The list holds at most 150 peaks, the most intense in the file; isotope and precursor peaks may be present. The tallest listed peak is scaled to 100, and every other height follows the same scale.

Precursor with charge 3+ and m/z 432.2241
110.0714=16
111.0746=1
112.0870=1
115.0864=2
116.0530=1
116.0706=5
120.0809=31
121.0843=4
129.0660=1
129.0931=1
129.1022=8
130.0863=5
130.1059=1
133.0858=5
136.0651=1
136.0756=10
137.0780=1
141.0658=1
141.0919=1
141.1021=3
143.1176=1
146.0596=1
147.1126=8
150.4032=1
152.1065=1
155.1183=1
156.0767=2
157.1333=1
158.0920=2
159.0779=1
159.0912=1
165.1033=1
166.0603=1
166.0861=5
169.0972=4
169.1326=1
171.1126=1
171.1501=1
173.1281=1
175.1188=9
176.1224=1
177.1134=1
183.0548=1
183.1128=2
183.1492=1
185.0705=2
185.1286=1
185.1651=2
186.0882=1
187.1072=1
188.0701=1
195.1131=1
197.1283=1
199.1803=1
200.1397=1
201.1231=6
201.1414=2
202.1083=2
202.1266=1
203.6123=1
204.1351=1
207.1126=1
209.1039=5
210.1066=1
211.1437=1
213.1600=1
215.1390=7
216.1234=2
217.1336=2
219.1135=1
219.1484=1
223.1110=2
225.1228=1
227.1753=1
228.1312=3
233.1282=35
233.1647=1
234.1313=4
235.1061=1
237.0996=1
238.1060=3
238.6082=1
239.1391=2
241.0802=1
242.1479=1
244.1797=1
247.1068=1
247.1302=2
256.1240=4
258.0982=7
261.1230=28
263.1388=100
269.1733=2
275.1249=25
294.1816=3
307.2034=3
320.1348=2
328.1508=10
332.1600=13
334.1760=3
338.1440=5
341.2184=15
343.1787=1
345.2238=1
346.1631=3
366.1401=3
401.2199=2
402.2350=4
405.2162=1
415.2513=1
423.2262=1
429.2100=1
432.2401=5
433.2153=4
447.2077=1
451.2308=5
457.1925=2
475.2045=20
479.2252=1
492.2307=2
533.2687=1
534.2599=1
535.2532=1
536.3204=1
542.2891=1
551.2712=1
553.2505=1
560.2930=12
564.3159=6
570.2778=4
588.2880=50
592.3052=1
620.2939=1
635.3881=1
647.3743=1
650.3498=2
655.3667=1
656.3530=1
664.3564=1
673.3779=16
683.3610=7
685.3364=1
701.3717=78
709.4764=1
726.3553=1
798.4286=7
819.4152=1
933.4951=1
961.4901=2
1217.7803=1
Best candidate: HHAELLPYAPF
Match confidence: confident, 99%
Alternative assignments: none close
Modified residues: none; Mass error: -0.1 ppm; Explained intensity: 74%; Bond coverage: 9 of 10; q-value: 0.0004; Protein match: LOW QUALITY PROTEIN: exocyst complex component 1 (LOC126912935, A0A9R0ECI3); Location: 237-247; Species: Spodoptera frugiperda; Termini: one end was not made by the enzyme; Order not shown by the fragments: none
Fragment assignments: 110.0714: H immonium, 111.0746: H immonium M+1, 120.0809: F immonium, 121.0843: F immonium M+1, 136.0756: Y immonium, 137.0780: Y immonium M+1, 141.1021: int. AP-CO, 166.0861: y1+, 169.0972: int. AP, 183.1492: int. LP-CO, 199.1803: int. LL-CO, 207.1126: int. YA-CO, 209.1039: int. HA, 210.1066: int. HA M+1, 211.1437: int. LP, 227.1753: int. LL, 233.1282: int. PY-CO, 234.1313: int. PY-CO M+1, 235.1061: int. YA, 238.1060: b4++, 238.6082: b4++ M+1, 247.1302: a2+, 261.1230: int. PY, 263.1388: y2+, 275.1249: b2+, 320.1348: int. HAE-H2O, 328.1508: b3-H2O+, 332.1600: int. PYA, 334.1760: y3+, 338.1440: int. HAE, 346.1631: b3+, 429.2100: int. PYAP, 447.2077: a4+, 451.2308: int. HAEL, 457.1925: b4-H2O+, 475.2045: b4+, 479.2252: y4-H2O+, 560.2930: a5+, 570.2778: b5-H2O+, 588.2880: b5+, 673.3779: a6+, 683.3610: b6-H2O+, 701.3717: b6+, 798.4286: b7+, 933.4951: a8+, 961.4901: b8+

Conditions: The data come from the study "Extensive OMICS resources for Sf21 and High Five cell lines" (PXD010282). Species in the dataset: Spodoptera frugiperda and Trichoplusia ni. The sample: strain: Sf21; material: cells; extract: tryptic peptides, high pH reversed-phase prefractionated; method: MaxQuant Andromeda peak list, HCD FTMS. Digestion protease: trypsin. Fragment peaks have been charge-reduced to 1+ wherever their charge could be determined.